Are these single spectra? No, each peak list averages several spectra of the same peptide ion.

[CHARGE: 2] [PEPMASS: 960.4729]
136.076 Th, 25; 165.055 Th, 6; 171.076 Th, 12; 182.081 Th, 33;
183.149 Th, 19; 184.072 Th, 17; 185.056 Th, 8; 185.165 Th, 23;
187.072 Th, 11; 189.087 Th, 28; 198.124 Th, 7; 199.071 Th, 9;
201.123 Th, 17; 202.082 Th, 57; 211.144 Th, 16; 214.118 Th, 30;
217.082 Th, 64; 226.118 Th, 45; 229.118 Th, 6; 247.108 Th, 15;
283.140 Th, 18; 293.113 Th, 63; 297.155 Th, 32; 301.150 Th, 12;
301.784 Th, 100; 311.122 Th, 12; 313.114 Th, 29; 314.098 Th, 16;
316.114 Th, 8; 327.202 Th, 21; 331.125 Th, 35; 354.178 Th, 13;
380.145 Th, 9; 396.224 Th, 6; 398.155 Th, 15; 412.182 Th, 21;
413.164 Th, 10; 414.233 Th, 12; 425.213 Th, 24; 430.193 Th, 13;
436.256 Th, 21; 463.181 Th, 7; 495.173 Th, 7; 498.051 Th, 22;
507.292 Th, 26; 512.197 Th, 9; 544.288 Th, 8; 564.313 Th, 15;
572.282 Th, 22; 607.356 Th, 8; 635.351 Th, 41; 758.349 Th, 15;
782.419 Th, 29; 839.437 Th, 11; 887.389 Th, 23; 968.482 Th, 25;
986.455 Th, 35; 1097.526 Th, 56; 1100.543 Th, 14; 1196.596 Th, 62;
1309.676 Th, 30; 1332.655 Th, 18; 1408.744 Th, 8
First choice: PLPQAGAFGEEVIVNSEY
ID confidence: 99%
Close rivals: none close
Mods: none; Molecular formula: C87H130N20O29; Theoretical neutral mass: 1918.9313 Da; Share of listed intensity explained: 55%; Bond coverage: 15 of 17; Stretches of unproven order: P1-L2, P3-Q4
Matched peaks:
293.113	y2-18
1196.596	b12
1097.526	b11
635.351	b7
331.125	internal NSE
182.081	y1
297.155	internal PQA
1309.676	b13
313.114	internal NSE-18
782.419	b8
507.292	b5
136.076	Y immonium
968.482	b10
425.213	internal PQAGA
572.282	internal PQAGAF
327.202	internal IVN
436.256	b4
183.149	a2
283.140	internal VNS-18
211.144	b2
398.155	y3
564.313	b6
354.178	internal PQAG
430.193	internal VNSE
414.233	internal IVNS
301.150	internal VNS
311.122	y2
839.437	b9
512.197	y4
380.145	y3-18
316.114	internal GEE
1408.744	b14
607.356	a7
463.181	internal FGEE
495.173	y4-17

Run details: Sampled organism(s): Escherichia coli. Fragmentation was done with HCD.